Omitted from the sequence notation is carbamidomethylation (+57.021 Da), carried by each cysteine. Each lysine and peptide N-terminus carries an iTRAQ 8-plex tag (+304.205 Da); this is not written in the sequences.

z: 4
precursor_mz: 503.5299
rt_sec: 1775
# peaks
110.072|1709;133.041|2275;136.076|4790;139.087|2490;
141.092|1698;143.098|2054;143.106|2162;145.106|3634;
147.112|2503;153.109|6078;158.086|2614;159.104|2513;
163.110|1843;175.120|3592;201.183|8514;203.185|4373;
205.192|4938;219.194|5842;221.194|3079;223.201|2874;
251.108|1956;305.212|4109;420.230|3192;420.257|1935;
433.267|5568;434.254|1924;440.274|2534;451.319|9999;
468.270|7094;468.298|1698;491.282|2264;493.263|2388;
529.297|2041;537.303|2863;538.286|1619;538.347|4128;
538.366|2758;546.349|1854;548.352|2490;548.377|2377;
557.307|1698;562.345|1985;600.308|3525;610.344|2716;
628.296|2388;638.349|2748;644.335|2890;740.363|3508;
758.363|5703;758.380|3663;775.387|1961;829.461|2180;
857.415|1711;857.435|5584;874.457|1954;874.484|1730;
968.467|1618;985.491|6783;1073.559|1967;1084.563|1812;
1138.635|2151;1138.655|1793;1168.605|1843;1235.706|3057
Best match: DHSNVQVEIFSK [confident, 99%]
Modifications: only the fixed ones | Monoisotopic mass: 2010.0996 Da | Precursor error: -4.5 ppm | Intensity explained: 27% | Bonds covered: 8 of 11 | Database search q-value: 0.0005 | Order taken from the database: D1-H2, E8-F10
Matched peaks: 110.072 immonium H | 305.212 whole tag | 451.319 y1 | 493.263 b6^2 | 529.297 a2 | 538.347 y2 | 557.307 b2 | 644.335 b3 | 740.363 b4-H2O | 758.380 b4 | 857.435 b5 | 968.467 b6-NH3 | 985.491 b6 | 1084.563 b7 | 1235.706 y8-H2O

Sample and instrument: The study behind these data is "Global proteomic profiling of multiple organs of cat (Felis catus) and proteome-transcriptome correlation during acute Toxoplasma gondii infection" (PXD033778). Origin (species): Felis catus. Experimental condition: time: 7 days post-infection. The protein sample was treated with trypsin for digestion. MS/MS acquired on TripleTOF 5600.